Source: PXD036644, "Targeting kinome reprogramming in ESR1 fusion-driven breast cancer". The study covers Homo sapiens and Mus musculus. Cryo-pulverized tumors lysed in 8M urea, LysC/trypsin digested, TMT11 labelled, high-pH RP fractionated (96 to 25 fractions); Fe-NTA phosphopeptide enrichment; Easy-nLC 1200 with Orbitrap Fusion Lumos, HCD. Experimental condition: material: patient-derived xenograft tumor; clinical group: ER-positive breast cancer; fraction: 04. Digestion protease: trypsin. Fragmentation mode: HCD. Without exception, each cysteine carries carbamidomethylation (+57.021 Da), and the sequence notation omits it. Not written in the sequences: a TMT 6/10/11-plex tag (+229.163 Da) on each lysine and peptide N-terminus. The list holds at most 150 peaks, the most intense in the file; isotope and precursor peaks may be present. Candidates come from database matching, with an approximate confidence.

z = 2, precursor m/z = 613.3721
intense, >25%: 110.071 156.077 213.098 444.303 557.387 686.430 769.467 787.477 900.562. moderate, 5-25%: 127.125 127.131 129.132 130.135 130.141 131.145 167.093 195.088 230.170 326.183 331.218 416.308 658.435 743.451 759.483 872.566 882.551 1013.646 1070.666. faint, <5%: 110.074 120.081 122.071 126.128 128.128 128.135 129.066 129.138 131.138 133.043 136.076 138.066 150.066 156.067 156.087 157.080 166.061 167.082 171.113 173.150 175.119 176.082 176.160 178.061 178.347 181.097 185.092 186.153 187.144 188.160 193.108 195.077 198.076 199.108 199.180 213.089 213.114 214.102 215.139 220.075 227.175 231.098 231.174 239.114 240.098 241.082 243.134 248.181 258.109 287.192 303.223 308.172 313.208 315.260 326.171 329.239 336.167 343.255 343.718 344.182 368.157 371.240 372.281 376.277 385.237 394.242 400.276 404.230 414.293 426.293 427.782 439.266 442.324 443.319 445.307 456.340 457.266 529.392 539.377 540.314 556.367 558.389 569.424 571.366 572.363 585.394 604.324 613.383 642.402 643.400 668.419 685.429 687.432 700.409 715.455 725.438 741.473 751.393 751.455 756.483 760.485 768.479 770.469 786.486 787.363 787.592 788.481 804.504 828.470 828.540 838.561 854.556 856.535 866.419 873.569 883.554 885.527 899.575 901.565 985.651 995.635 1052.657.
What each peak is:
156.08	y1+
213.10	y2+
326.18	y3+
439.27	y4+
540.31	y5+
331.22	b1+
444.30	b2+
557.39	b3+
686.43	b4+
787.48	b5+
900.56	b6+
1013.65	b7+
1070.67	b8+
138.07	y1-H2O+
195.09	y2-H2O+
308.17	y3-H2O+
426.29	b2-H2O+
539.38	b3-H2O+
668.42	b4-H2O+
769.47	b5-H2O+
882.55	b6-H2O+
995.64	b7-H2O+
1052.66	b8-H2O+
303.22	a1+
416.31	a2+
529.39	a3+
658.44	a4+
759.48	a5+
872.57	a6+
985.65	a7+
171.11	int. LG
187.14	int. TL-CO
199.18	int. LL-CO
213.09	int. ET-H2O
215.14	int. TL
227.18	int. LL
231.10	int. ET
243.13	int. LE
326.17	int. LET-H2O
344.18	int. LET
457.27	int. LLET
110.07	imm. H
230.17	whole tag
126.13	tag reporter
127.13	tag reporter
127.13	tag reporter
128.13	tag reporter
128.14	tag reporter
129.13	tag reporter
129.14	tag reporter
130.14	tag reporter
130.14	tag reporter
131.14	tag reporter
131.15	tag reporter
157.08	y1+ isotope
214.10	y2+ isotope
231.17	whole tag isotope
445.31	b2+ isotope
558.39	b3+ isotope
687.43	b4+ isotope
760.49	a5+ isotope
770.47	b5-H2O+ isotope
788.48	b5+ isotope
873.57	a6+ isotope
883.55	b6-H2O+ isotope
901.57	b6+ isotope
Best match: TLLETLLGH - 99%
Mods: only the fixed ones
Monoisotopic mass: 1224.7281 Da
Error: +1.3 ppm
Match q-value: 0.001
From protein: Protocadherin-1 (PCDH1, Q08174)
Residues: 820-828
Species: Homo sapiens
Observed mass: 1224.730 Da
Specificity: one end was not made by the enzyme
Residues whose order the peaks leave open: none